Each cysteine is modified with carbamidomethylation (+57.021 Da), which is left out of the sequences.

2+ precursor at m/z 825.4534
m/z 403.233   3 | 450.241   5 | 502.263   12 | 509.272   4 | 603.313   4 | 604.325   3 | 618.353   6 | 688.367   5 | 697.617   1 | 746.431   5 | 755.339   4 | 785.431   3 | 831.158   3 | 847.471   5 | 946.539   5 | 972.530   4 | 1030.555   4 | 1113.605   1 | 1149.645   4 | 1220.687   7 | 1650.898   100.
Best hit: PGIYATTVTKPAQFR
Assignment confidence: fairly high
Other candidates: none in contention
Modifications: none
Calculated monoisotopic mass: 1648.8937 Da
Cleavages seen: 6 of 14
Residues the ladder does not order: P1-A5, K10-A12, Q13-R15
Marked peaks: y3+ 450.241; b5+ 502.263; b6+ 603.313; y6+ 746.431; y7+ 847.471; y8+ 946.539; y9-NH3+ 1030.555

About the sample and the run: Species: Caulobacter vibrioides NA1000. Experimental condition: strain: NA1000; medium: PYE. Cleaved with trypsin. Acquired on timsTOF Pro.